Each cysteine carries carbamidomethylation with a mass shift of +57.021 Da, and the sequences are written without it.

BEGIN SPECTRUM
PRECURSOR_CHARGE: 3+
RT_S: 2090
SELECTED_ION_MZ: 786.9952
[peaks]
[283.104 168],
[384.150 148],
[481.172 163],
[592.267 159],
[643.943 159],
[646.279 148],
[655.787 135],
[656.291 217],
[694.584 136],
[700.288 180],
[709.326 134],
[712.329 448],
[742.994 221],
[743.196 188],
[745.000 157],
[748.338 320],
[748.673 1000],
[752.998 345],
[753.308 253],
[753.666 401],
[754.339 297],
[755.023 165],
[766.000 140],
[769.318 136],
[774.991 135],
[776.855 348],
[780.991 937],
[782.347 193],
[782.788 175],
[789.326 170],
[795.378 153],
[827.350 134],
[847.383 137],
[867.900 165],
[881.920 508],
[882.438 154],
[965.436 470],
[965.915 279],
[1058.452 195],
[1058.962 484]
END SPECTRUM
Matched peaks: y10²⁺ = 655.79; y11²⁺ = 712.33; y12²⁺ = 776.86; y14²⁺ = 881.92; y15²⁺ = 965.44; y17²⁺ = 1058.45; b3-H2O = 283.10; b7-H3PO4 = 709.33; prec-H3PO4³⁺ = 754.34; prec-H2O³⁺ = 780.99; y10²⁺ isotope = 656.29; y17²⁺ isotope = 1058.96
Sequence: ENGES[Phospho]PLELEQLDQHHEM[Oxidation]K [good]
Modifications: phosphorylation on S5 and oxidation on M18
Intensity explained: 42%
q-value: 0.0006
Organism: Homo sapiens
Residues the ladder does not order: E1-N2, G3-E4, P6-L7, E10-K19

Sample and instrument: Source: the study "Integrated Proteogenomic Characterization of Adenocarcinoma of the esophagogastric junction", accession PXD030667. Material from Homo sapiens was analysed. Proteolytic enzyme: trypsin. Spectra from autoflex.